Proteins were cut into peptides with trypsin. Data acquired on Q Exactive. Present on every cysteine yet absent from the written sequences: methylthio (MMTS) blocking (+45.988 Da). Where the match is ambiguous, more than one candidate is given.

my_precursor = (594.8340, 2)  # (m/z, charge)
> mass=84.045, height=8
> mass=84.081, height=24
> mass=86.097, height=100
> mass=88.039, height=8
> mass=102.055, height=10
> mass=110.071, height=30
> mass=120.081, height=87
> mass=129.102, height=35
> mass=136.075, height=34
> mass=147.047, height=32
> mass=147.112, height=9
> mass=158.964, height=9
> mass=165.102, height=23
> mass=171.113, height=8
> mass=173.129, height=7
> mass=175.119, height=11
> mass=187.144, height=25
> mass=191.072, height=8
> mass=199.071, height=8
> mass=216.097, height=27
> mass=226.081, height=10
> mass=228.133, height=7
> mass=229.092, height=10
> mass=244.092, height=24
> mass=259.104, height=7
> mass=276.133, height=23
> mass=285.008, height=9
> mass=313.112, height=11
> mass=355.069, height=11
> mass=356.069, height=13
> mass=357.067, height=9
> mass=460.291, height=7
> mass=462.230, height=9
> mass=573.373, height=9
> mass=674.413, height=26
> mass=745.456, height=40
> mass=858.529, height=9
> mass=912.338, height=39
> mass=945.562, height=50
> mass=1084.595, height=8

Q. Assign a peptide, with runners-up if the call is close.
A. NESLATLALTR [very strong, 99%]

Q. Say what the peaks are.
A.
- 175.119: y1
- 460.291: y4
- 573.373: y5
- 674.413: y6
- 745.456: y7
- 858.529: y8
- 945.562: y9
- 244.092: b2
- 226.081: b2-H2O
- 313.112: b3-H2O
- 216.097: a2
- 84.045: Imm-E-H2O
- 86.097: Imm-L/I
- 102.055: Imm-E

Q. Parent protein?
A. Pre-mRNA-splicing factor SYF1 (SYF1, Q04048), residues 228 to 238.